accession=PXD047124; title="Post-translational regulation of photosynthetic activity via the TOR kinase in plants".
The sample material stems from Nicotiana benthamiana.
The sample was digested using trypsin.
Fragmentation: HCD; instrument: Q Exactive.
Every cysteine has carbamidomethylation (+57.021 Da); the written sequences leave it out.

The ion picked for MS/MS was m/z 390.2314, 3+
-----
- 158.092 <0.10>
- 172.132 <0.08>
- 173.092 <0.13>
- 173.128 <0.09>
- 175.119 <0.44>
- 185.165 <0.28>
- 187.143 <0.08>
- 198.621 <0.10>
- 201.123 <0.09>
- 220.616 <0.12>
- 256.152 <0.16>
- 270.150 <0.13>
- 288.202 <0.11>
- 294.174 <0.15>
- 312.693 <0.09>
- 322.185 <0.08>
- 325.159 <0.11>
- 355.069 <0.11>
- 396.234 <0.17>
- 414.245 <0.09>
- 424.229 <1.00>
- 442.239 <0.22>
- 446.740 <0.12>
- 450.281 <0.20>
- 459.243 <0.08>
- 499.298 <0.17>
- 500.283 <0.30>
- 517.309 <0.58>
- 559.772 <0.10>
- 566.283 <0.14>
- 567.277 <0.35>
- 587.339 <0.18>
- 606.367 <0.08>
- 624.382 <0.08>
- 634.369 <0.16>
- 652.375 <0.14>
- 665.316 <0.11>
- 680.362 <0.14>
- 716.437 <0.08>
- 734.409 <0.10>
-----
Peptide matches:
1. EGRVPLQTIR 99%
Calculated monoisotopic mass: 1167.6724 Da
Error: -0.0 ppm
Intensity explained: 51%
Backbone bonds with an ion: 5 of 9
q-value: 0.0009
Order taken from the database: E1-V4, Q7-T8
Ions assigned:
158.092	y1-NH3
175.119	y1
270.150	b5++
288.202	y2
325.159	b3-H2O
414.245	a4
424.229	b4-H2O
442.239	b4
499.298	y4-H2O
500.283	y4-NH3
517.309	y4
624.382	a6
634.369	b6-H2O
652.375	b6